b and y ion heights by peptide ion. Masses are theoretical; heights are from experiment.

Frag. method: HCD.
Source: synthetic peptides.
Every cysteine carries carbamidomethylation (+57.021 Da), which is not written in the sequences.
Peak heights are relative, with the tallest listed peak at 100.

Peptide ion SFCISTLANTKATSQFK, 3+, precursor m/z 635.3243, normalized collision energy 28
698.8752=100 (y_13++);
835.4326=69 (y_15++);
755.4172=49 (y_14++);
395.1384=23 (b_3);
235.1077=20 (b_2);
655.3591=18 (y_12++);
604.8353=12 (y_11++);
548.2933=11 (y_10++);
1095.5793=11 (y_10);
681.3566=10 (y_6);
1024.5422=8 (y_9);
147.1128=7 (y_1);
809.4516=6 (y_7);
294.1812=5 (y_2);
610.3195=5 (y_5);
910.4993=5 (y_8);
509.2718=3 (y_4);
512.7747=3 (y_9++);
1208.6633=3 (y_11);
1396.7430=3 (y_13);
1309.7111=1 (y_12)

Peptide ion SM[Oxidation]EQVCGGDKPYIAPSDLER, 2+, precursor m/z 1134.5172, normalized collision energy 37
1160.5946=100 (y_10);
716.3574=65 (y_6);
787.3945=60 (y_7);
417.2456=54 (y_3);
1288.6896=39 (y_11);
235.0747=29 (b_2);
175.1190=25 (y_1);
1677.7900=23 (y_15);
364.1173=18 (b_3);
492.1759=18 (b_4);
900.4785=18 (y_8);
1517.7594=15 (y_14);
839.3987=9 (y_15++);
1063.5419=9 (y_9);
591.2443=8 (b_5);
1460.7380=8 (y_13);
1403.7166=7 (y_12);
532.2725=6 (y_4);
619.3046=6 (y_5);
1776.8585=6 (y_16);
304.1616=4 (y_2);
888.9329=4 (y_16++);
644.8484=3 (y_11++)

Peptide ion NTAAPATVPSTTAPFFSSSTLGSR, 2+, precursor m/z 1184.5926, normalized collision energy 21
1185.5898=100 (y_11);
1642.8071=39 (y_16);
726.3781=27 (b_8);
1006.0102=24 (y_20++);
358.1721=9 (b_4);
1041.5287=5 (y_21++);
287.1350=4 (b_3);
627.3097=4 (b_7);
1183.5953=3 (b_13);
216.0979=2 (b_2);
319.1725=2 (y_3);
526.2620=2 (b_6);
794.4003=2 (y_8);
1256.6270=2 (y_12);
1741.8755=2 (y_17);
821.9072=1 (y_16++);
1077.0472=1 (y_22++);
1357.6747=1 (y_13);
1842.9232=1 (y_18)

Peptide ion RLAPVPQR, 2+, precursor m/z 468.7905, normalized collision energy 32
537.3508=100 (b_5);
175.1190=91 (y_1);
780.4727=58 (y_7);
667.3886=46 (y_6);
596.3515=40 (y_5);
762.4621=32 (b_7);
400.2303=20 (y_3);
341.2296=18 (b_3);
270.1924=6 (b_2);
298.6794=5 (y_5++);
303.1775=4 (y_2)

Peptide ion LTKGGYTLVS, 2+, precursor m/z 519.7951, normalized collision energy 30
834.4720=100 (b_8);
721.3879=54 (b_7);
620.3402=43 (b_6);
205.1183=41 (y_2);
215.1390=13 (b_2);
106.0499=12 (y_1);
417.7396=10 (b_8++);
361.1976=5 (b_7++);
824.4512=5 (y_8);
933.5404=5 (b_9);
343.2340=4 (b_3);
925.4989=3 (y_9);
457.2769=2 (b_5);
467.2738=1 (b_9++)

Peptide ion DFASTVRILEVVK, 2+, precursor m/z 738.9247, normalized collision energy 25
681.4112=100 (y_12++);
147.1128=51 (y_1);
246.1812=41 (y_2);
1132.5997=32 (b_10);
1231.6681=32 (b_11);
345.2496=29 (y_3);
566.8035=26 (b_10++);
616.3377=25 (b_11++);
1330.7366=20 (b_12);
263.1026=11 (b_2);
474.2922=11 (y_4);
1003.5571=9 (b_9);
607.8770=8 (y_11++);
665.8719=7 (b_12++);
334.1397=6 (b_3);
572.3585=6 (y_10++);
502.2822=4 (b_9++);
587.3763=4 (y_5);
777.3890=3 (b_7);
890.4730=3 (b_8)

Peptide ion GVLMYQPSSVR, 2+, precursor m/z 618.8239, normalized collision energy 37
836.4261=100 (y_7);
545.3042=89 (y_5);
270.1812=46 (b_3);
967.4666=45 (y_8);
673.3628=33 (y_6);
175.1190=31 (y_1);
157.0972=16 (b_2);
1080.5507=13 (y_9);
448.2514=5 (y_4);
361.2194=4 (y_3);
273.1557=2 (y_5++);
274.1874=2 (y_2);
401.2217=2 (b_4)

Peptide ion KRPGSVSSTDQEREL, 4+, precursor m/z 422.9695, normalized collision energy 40
546.2882=100 (y_4);
417.2456=79 (y_3);
674.3468=59 (y_5);
313.1927=40 (b_6++);
625.3780=33 (b_6);
356.7086=30 (b_7++);
400.2247=30 (b_8++);
132.1019=29 (y_1);
285.2033=24 (b_2);
526.3096=19 (b_5);
789.3737=19 (y_6);
712.4100=14 (b_7);
263.6584=12 (b_5++);
799.4421=6 (b_8);
209.1264=5 (y_3++);
450.7485=5 (b_9++);
439.2776=3 (b_4);
261.1445=2 (y_2)

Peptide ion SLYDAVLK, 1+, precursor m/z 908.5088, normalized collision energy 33
550.2507=100 (b_5);
260.1969=55 (y_2);
479.2137=51 (b_4);
430.3024=38 (y_4);
649.3192=37 (b_6);
201.1234=35 (b_2);
359.2653=35 (y_3);
147.1128=23 (y_1);
545.3293=22 (y_5);
708.3926=17 (y_6);
364.1867=15 (b_3);
762.4033=9 (b_7)